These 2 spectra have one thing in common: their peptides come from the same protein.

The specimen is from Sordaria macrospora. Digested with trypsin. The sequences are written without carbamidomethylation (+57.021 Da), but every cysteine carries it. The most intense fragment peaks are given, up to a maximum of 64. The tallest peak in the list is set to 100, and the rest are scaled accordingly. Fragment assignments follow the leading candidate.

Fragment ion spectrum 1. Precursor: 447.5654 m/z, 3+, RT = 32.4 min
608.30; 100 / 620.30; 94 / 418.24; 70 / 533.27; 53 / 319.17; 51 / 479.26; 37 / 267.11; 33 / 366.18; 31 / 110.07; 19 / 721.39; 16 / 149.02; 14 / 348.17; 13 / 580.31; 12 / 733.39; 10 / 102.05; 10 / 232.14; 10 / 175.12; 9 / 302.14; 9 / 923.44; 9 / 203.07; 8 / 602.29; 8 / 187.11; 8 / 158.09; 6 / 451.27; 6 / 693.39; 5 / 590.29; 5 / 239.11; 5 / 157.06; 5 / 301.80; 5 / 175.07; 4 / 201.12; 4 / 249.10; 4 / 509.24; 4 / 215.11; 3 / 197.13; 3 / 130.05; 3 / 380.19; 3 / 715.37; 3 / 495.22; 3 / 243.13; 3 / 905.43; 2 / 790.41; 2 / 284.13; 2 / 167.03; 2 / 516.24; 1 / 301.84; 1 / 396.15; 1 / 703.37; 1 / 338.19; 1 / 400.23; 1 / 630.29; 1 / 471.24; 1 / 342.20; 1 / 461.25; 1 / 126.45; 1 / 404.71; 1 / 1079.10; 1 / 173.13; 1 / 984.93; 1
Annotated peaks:
| m/z | ion |
|---|---|
| 175.12 | y1 |
| 232.14 | y2 |
| 319.17 | y3 |
| 418.24 | y4 |
| 533.27 | y5 |
| 620.30 | y6 |
| 733.39 | y7 |
| 267.11 | b2 |
| 366.18 | b3 |
| 479.26 | b4 |
| 608.30 | b5 |
| 721.39 | b6 |
| 404.71 | b7^2 |
| 923.44 | b8 |
| 158.09 | y1-NH3 |
| 215.11 | y2-NH3 |
| 302.14 | y3-NH3 |
| 400.23 | y4-H2O |
| 516.24 | y5-NH3 |
| 602.29 | y6-H2O |
| 715.37 | y7-H2O |
| 249.10 | b2-H2O |
| 348.17 | b3-H2O |
| 461.25 | b4-H2O |
| 590.29 | b5-H2O |
| 703.37 | b6-H2O |
| 790.41 | b7-H2O |
| 905.43 | b8-H2O |
| 239.11 | a2 |
| 451.27 | a4 |
| 580.31 | a5 |
| 693.39 | a6 |
| 173.13 | IS-CO internal |
| 175.07 | SD-CO internal |
| 187.11 | VS internal |
| 201.12 | IS internal |
| 203.07 | SD internal |
| 243.13 | LE internal |
| 342.20 | EVL internal |
| 471.24 | EVLE internal |
| 102.05 | imm E |
| 110.07 | imm H |
Proposed peptides:
1) HEVLEISDVSGR: very strong, 99%

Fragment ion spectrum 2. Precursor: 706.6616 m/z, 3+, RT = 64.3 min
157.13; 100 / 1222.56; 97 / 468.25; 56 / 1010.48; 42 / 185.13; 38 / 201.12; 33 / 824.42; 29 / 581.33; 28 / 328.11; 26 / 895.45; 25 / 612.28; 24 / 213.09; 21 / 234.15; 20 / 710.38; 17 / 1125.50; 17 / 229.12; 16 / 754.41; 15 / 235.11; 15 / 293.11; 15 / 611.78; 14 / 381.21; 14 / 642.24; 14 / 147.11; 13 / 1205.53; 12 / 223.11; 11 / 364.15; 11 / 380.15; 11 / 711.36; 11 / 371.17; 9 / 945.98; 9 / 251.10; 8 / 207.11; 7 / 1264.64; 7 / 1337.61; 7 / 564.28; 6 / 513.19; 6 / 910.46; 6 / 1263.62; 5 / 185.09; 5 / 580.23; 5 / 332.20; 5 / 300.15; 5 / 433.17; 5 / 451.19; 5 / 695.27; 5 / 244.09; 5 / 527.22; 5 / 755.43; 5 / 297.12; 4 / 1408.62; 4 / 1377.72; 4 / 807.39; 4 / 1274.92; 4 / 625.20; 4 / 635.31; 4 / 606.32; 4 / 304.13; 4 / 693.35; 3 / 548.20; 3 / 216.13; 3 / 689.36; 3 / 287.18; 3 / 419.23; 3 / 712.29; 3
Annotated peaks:
| m/z | ion |
|---|---|
| 147.11 | y1 |
| 234.15 | y2 |
| 381.21 | y3 |
| 468.25 | y4 |
| 581.33 | y5 |
| 710.38 | y6 |
| 824.42 | y7 |
| 895.45 | y8 |
| 1010.48 | y9 |
| 1125.50 | y10 |
| 1222.56 | y11 |
| 611.78 | y11^2 |
| 185.13 | b2 |
| 332.20 | b3 |
| 419.23 | b4 |
| 1408.62 | b13 |
| 216.13 | y2-H2O |
| 693.35 | y6-NH3 |
| 807.39 | y7-NH3 |
| 564.28 | b5-H2O |
| 1205.53 | b11-H2O |
| 157.13 | a2 |
| 185.09 | PD-CO internal |
| 201.12 | IS internal |
| 207.11 | FS-CO internal |
| 213.09 | PD internal |
| 223.11 | SY-CO internal |
| 235.11 | FS internal |
| 244.09 | NE internal |
| 251.10 | SY internal |
| 293.11 | YE internal |
| 328.11 | PDD internal |
| 364.15 | YEA internal |
| 513.19 | PDDAN internal |
| 527.22 | FSYE internal |
| 642.24 | PDDANE internal |
Proposed peptides:
1) AIFSYEANPDDANEISFSK: very strong, 99%

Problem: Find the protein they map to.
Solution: SH3 domain-containing protein (SMACR_08497, A0A8S8ZT58).

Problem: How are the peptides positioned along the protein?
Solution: AIFSYEANPDDANEISFSK (268-286), HEVLEISDVSGR (287-298).

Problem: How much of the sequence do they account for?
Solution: Together they cover 31 out of 320 residues (10%).